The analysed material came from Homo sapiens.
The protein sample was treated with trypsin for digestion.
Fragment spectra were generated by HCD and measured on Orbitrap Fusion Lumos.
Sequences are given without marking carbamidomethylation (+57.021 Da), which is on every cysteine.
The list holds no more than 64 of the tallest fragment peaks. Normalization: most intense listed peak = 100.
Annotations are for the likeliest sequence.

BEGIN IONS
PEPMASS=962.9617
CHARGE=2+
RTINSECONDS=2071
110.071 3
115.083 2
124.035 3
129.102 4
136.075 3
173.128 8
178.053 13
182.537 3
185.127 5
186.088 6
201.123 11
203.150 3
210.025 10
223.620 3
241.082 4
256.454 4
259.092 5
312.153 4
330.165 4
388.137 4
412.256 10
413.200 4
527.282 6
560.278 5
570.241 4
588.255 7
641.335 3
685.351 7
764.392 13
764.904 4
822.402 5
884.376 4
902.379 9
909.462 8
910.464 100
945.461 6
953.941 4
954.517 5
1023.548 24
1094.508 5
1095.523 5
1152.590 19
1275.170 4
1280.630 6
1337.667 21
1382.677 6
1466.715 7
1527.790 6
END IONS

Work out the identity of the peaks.
| m/z | ion |
|---|---|
| 185.127 | y1 +R[Label:13C(6)15N(4)] |
| 412.256 | y3 +VQ |
| 527.282 | y4 +D |
| 685.351 | y6 +SA |
| 910.464 | y8 +PQ |
| 1023.548 | y9 +L |
| 1152.590 | y10 +E |
| 1337.667 | y12 +GQ |
| 1466.715 | y13 +E |
| 201.123 | b2 +SL |
| 330.165 | b3 +E |
| 588.255 | b5 +EE |
| 902.379 | b8 +GQE |
| 312.153 | b3-H2O |
| 570.241 | b5-H2O |
| 1094.508 | b10-H2O |
| 173.128 | a2 |
| 186.088 | int(GQ) |
| 241.082 | int(EE-H2O) |
| 259.092 | int(EE) |
| 388.137 | int(EEE) |

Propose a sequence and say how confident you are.
SLEEEGQELPQSADVQR[Label:13C(6)15N(4)] - secure